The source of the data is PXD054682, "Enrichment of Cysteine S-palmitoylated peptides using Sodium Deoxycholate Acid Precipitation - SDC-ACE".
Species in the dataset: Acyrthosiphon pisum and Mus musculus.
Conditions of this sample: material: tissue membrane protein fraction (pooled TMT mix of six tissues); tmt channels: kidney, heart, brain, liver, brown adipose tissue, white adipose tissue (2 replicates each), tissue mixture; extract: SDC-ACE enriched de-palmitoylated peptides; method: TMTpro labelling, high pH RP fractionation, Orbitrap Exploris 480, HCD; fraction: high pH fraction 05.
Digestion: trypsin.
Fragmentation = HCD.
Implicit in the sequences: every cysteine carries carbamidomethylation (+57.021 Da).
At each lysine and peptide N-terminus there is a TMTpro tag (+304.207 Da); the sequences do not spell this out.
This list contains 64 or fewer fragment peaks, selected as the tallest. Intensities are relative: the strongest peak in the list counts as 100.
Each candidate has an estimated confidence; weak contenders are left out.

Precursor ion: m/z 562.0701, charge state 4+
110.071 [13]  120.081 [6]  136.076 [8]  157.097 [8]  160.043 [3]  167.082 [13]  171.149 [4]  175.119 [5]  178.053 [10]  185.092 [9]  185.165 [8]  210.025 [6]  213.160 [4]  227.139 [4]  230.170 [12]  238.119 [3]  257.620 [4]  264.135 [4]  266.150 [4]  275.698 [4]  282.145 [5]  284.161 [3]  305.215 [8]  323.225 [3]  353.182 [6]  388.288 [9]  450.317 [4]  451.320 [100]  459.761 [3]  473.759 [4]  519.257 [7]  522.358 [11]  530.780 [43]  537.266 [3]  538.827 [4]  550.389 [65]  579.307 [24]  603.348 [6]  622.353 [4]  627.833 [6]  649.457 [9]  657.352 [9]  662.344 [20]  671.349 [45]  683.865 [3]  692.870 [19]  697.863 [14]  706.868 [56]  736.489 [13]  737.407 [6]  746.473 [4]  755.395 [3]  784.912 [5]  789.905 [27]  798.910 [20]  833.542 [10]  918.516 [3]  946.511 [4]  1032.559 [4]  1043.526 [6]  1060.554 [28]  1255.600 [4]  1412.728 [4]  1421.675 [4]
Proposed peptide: CREPVNPPSAPSVVK [secure, 99%]
Calculated mass: 2244.2546 Da
Bond coverage: 10 of 14
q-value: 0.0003
Protein: Titin (Ttn, A2ASS6)
Organism: Mus musculus
Assigned peaks:
- internal PS-CO, 157.097
- internal PS-H2O, 167.082
- internal PS, 185.092
- internal PPS-H2O, 264.135
- internal PSV-H2O, 266.150
- y2^2+, 275.698
- internal PPS, 282.145
- internal PSV, 284.161
- whole tag, 305.215
- internal PPSA, 353.182
- y1, 451.320
- b5^2+, 473.759
- b6^2+, 530.780
- internal PPSAPS, 537.266
- y2, 550.389
- b7^2+, 579.307
- b8^2+, 627.833
- y3, 649.457
- b9-H2O^2+, 662.344
- b9^2+, 671.349
- b10-H2O^2+, 697.863
- b10^2+, 706.868
- y4, 736.489
- b11^2+, 755.395
- b12-H2O^2+, 789.905
- b12^2+, 798.910
- y5, 833.542
- a5, 918.516
- b5, 946.511
- a6, 1032.559
- b6-NH3, 1043.526
- b6, 1060.554
- b10, 1412.728